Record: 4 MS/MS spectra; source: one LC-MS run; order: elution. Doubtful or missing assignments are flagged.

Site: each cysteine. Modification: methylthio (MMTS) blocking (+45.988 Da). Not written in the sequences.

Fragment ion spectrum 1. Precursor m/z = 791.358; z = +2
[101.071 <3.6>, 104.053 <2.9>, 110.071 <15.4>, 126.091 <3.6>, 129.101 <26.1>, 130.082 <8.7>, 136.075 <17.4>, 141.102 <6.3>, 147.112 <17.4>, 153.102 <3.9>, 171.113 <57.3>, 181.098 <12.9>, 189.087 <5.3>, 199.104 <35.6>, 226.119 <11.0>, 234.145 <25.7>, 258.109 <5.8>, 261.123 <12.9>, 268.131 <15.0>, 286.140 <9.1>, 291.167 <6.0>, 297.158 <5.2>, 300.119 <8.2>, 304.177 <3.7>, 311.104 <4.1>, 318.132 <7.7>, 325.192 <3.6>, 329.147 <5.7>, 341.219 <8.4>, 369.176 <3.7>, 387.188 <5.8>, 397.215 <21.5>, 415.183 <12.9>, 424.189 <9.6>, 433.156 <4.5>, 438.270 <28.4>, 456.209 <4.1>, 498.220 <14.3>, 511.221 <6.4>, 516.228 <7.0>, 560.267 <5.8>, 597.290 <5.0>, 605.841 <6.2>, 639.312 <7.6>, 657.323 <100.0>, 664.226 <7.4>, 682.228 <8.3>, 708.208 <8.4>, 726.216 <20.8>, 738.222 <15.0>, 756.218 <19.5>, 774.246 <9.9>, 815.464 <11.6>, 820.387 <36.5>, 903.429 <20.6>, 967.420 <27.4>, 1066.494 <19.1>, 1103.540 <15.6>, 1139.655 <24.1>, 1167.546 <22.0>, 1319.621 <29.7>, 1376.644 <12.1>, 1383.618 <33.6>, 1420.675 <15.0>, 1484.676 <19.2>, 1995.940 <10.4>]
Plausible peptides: {"PTSETVM(ox)YPYYSK": 0.99}
Modified residues: oxidation on M7 | Formula: C72H104N14O24S | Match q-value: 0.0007
Matched peaks: 657.323 (y5), 171.113 (a2), 820.387 (y6), 199.104 (b2), 1383.618 (y11), 1319.621 (y11-CH4SO), 967.420 (y7), 129.101 (y1-H2O), 234.145 (y2), 1167.546 (y9), 397.215 (y3), 903.429 (y7-CH4SO), 1484.676 (y12), 1066.494 (y8), 136.075 (imm. Y), 147.112 (y1), 1103.540 (y9-CH4SO), 268.131 (b3-H2O), 498.220 (b5-H2O), 181.098 (b2-H2O), 415.183 (b4), 261.123 (internal YP), 424.189 (internal YPY), 286.140 (b3), 300.119 (internal TSE-H2O), 318.132 (internal TSE), 639.312 (y5-H2O), 516.228 (b5), 511.221 (internal TVM(ox)Y), 560.267 (y4), 387.188 (a4), 189.087 (internal TS), 597.290 (b6-H2O), 311.104 (internal M(ox)Y), 104.053 (imm. M)

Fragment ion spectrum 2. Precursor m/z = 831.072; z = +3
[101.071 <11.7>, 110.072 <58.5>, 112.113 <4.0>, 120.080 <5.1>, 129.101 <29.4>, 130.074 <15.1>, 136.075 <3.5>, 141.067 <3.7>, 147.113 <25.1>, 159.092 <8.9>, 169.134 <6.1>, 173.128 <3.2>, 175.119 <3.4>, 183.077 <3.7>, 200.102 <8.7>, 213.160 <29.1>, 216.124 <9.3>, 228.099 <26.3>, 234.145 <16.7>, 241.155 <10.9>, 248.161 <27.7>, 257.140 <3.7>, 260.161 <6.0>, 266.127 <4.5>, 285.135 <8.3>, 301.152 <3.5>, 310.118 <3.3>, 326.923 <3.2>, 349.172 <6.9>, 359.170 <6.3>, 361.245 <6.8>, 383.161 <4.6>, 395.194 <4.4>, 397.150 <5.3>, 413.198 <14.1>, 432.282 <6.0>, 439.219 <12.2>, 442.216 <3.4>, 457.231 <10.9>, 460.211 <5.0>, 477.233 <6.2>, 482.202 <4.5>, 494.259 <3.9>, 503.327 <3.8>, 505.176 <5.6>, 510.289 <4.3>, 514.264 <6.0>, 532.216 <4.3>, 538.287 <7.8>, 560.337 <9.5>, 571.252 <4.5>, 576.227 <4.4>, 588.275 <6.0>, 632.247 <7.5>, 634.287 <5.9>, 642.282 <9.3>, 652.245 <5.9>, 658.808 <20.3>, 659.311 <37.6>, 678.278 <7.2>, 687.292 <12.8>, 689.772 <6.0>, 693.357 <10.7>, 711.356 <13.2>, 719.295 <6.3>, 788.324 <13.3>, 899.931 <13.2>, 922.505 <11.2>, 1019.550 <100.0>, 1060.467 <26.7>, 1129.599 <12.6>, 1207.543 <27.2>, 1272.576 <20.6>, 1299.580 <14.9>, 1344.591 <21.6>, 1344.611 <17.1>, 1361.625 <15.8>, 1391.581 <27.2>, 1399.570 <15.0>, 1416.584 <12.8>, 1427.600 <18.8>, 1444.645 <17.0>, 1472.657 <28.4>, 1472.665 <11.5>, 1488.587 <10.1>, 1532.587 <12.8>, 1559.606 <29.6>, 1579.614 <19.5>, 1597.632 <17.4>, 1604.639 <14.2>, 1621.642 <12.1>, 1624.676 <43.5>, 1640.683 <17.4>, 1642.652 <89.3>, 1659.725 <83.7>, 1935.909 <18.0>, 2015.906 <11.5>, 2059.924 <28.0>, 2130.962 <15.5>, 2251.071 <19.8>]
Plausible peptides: {"(+26)-TLDTVHHDDFHQPNFTGAAITK": 0.85}
Modified residues: an acetaldehyde adduct on the N-terminus | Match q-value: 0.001
Matched peaks: 1019.550 (y10), 110.072 (imm. H), 129.101 (y1-H2O), 213.160 (a2), 1472.657 (b12), 2059.924 (b18), 248.161 (y2), 1207.543 (b10), 1060.467 (b9), 147.113 (y1), 1344.591 (b11), 2251.071 (y20), 1935.909 (y17), 2130.962 (b19), 899.931 (y16 2+), 1129.599 (y11-H2O), 439.219 (b4-H2O), 101.071 (imm. Q), 922.505 (y9), 457.231 (b4), 241.155 (b2), 693.357 (b6), 560.337 (y6), 200.102 (internal GAA), 538.287 (b5-H2O), 361.245 (y3), 359.170 (internal PNF), 432.282 (y4), 588.275 (internal PNFTGA), 505.176 (internal HHDD), 120.080 (imm. F), 301.152 (internal TGAA)

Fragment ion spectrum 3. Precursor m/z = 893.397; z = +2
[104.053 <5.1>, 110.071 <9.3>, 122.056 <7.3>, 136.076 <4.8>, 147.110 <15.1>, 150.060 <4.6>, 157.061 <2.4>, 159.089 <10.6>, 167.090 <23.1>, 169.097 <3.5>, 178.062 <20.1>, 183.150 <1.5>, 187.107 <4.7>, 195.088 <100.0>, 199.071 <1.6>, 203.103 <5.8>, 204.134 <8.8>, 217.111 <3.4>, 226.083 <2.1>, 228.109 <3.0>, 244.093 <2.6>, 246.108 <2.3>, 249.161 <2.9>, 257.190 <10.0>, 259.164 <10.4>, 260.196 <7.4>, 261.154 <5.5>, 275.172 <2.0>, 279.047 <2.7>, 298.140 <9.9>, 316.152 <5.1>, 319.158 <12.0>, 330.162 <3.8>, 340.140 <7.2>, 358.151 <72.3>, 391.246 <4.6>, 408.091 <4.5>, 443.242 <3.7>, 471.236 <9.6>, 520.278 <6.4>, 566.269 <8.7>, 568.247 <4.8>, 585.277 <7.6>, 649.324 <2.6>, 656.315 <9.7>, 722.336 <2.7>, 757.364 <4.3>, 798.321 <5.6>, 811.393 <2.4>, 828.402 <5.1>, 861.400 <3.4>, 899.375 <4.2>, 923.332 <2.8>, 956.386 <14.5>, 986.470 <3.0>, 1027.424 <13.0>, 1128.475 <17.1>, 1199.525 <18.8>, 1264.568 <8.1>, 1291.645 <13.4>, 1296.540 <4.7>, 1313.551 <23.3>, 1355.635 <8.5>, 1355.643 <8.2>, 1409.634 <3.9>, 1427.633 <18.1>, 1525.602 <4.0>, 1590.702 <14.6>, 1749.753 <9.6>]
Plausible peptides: {"GHYLNATAGTCEEMIK as its M+2 isotope": 0.50, "GHYLNATAGTCEEMLK as its M+2 isotope": 0.50}
Leucine and isoleucine cannot be told apart here.
Matched peaks for the first candidate: 195.088 (b2), 358.151 (b3), 1313.551 (y12), 167.090 (a2), 1199.525 (y11), 1128.475 (y10), 956.386 (y8), 1027.424 (y9), 656.315 (b6), 471.236 (b4), 110.071 (imm. H), 585.277 (b5), 260.196 (y2), 340.140 (b3-H2O), 520.278 (y4), 798.321 (y6), 828.402 (b8), 104.053 (imm. M), 136.076 (imm. Y), 1296.540 (y12-NH3), 408.091 (internal CEE), 757.364 (b7), 899.375 (y7), 443.242 (a4), 986.470 (b10), 279.047 (internal CE), 649.324 (y5)

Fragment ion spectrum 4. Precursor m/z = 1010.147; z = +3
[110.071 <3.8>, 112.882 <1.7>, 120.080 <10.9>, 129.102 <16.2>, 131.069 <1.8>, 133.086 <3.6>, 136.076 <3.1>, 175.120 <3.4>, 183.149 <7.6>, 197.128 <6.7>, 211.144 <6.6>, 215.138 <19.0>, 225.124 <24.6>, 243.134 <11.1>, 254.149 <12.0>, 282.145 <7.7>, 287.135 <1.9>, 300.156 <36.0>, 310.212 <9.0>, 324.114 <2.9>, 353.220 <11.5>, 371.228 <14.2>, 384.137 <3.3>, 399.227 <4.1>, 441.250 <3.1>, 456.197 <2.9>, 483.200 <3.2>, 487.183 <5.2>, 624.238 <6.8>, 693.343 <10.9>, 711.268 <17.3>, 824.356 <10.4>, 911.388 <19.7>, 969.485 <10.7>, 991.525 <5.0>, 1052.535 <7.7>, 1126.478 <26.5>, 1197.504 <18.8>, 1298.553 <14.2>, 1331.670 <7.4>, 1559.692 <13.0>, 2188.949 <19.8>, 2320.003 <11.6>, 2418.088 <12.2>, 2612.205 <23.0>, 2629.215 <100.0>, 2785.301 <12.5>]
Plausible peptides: {"ELGVPIVMHDYLTGGFTANTSLSHYCR as its M+1 isotope": 0.99}
Modified residues: only the fixed ones | Formula: C133H203N35O40S3 | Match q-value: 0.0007
Matched peaks: 2629.215 (y23), 300.156 (b3), 1126.478 (y9), 225.124 (b2-H2O), 2612.205 (y23-NH3), 2188.949 (y19), 911.388 (y7), 215.138 (a2), 1197.504 (y10), 711.268 (y5), 1298.553 (y11), 371.228 (a4), 1559.692 (y14), 2785.301 (y25), 254.149 (internal GVP), 2320.003 (y20), 243.134 (b2), 693.343 (internal PIVMHD), 120.080 (imm. F), 824.356 (y6), 310.212 (internal VPI), 282.145 (b3-H2O), 183.149 (internal PI-CO), 624.238 (y4), 197.128 (internal VP), 211.144 (internal PI), 487.183 (y3), 399.227 (b4), 110.071 (imm. H), 175.120 (y1), 384.137 (internal MHD), 483.200 (internal VMHD), 136.076 (imm. Y), 441.250 (internal PIVM), 324.114 (y2), 456.197 (y7 2+), 287.135 (internal TAN)

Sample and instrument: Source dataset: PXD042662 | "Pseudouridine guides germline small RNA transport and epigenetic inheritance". Taxon: Arabidopsis thaliana. Recorded for this sample: extract: anti-GFP immunoprecipitation. For digestion, trypsin was used. Data were collected on Orbitrap Exploris 480.